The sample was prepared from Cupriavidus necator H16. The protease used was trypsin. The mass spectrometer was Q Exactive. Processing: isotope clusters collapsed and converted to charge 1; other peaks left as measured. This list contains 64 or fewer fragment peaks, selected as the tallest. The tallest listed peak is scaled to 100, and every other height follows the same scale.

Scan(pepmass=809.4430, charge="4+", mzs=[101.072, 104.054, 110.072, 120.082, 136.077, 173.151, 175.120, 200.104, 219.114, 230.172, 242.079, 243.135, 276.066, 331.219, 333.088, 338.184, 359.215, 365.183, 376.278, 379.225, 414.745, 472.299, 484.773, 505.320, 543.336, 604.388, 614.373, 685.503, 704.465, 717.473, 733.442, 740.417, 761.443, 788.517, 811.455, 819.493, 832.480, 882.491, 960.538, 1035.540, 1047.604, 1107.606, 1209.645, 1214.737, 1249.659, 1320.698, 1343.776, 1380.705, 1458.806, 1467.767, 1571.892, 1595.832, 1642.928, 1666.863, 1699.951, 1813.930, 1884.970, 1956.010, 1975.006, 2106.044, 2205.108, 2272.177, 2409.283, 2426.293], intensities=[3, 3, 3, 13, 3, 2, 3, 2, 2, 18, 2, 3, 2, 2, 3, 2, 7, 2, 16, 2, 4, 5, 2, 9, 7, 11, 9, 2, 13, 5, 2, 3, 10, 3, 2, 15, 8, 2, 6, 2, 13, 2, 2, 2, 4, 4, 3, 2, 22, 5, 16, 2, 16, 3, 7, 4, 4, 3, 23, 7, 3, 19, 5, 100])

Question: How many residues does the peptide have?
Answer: 23 amino acid residues.

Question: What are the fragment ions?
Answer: 376.278: y1 +K(tmt), 505.320: y2 +E, 604.388: y3 +V, 717.473: y4 +I, 788.517: y5 +A, 472.299: b4++, 1214.737: b7 +GTL, 1343.776: b8 +E, 1458.806: b9 +D, 1571.892: b10 +L, 1642.928: b11 +A, 1699.951: b12 +G, 1975.006: b14 +C(cam)D, 2106.044: b15 +M, 2205.108: b16 +V, 333.088: internal-GC(cam)D, 104.054: immonium M, 230.172: tag ion

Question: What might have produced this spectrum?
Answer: (tmt)-VK(tmt)PC(cam)GTLEDLAGC(cam)DMVLEAIVEK(tmt) (0.99)

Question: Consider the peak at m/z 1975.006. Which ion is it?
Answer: Ion: b14. m/z: 1975.006. Corresponds to the first 14 residues (VKPCGTLEDLAGCD), charge 1+.

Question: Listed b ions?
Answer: b4, b7, b8, b9, b10, b11, b12, b14, b15 and b16.

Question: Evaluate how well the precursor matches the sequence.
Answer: A theoretical m/z of 809.4402 puts the error at +3.4 ppm.

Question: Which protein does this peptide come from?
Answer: 3-hydroxyacyl-CoA dehydrogenase (paaH2, Q0KCM8), residues 74 to 96.